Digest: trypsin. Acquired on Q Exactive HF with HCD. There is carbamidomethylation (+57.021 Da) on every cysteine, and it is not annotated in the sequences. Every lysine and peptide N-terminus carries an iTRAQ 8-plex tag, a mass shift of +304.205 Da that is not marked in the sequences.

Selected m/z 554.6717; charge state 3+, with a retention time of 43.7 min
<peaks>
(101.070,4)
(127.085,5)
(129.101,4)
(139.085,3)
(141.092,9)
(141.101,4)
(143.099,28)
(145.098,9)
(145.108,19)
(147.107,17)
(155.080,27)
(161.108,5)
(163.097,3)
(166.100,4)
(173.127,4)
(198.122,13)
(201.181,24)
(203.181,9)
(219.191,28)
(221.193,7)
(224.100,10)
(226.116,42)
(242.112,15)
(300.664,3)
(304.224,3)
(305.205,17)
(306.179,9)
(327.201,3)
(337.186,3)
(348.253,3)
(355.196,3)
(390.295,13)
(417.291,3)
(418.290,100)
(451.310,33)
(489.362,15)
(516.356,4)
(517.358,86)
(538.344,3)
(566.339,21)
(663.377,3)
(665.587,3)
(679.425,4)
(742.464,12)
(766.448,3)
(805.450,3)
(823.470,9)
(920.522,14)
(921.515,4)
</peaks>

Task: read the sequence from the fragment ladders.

The neutral mass calculated from the precursor m/z 554.6717 and charge 3+ is 1660.993 Da.

Series: y; read from: C-terminus; start: water plus a proton (19.018):
y1 451.310: +432.292 = K(+304.21)
y2 566.339: +115.029 = D
y3 679.425: +113.086 = L/I
y4 766.448: +87.023 = S
y5 823.470: +57.022 = G
y6 920.522: +97.052 = P
From the final y ion to the whole peptide (MH+): 741.48 = an unresolved gap

b fragments, read from the N-terminus, starting with one proton (1.007):
b1 418.290: +417.283 = L/I with the terminal +304.21
b2 517.358: +99.068 = V
b4 742.464: +225.106 = a gap that may be P + Q (this step gives no order)

Putting the steps together: LV[225.106 Da]PGSLDK. This is not a full sequence. Each L may be isoleucine.

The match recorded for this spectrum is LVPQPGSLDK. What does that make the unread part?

225.106 = PQ (calculated 225.111)
Peptide mass: 1660.997 Da (calculated).

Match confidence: confident
Labelled peaks:
* 451.310 = y1
* 566.339 = y2
* 679.425 = y3
* 766.448 = y4
* 823.470 = y5
* 920.522 = y6
* 418.290 = b1
* 517.358 = b2
* 742.464 = b4
* 805.450 = y5-H2O
* 390.295 = a1
* 489.362 = a2
* 127.085 = PG-CO internal
* 155.080 = PG internal
* 198.122 = PQ-CO internal
* 224.100 = PGS-H2O internal
* 226.116 = PQ internal
* 242.112 = PGS internal
* 101.070 = Q immonium
* 305.205 = intact tag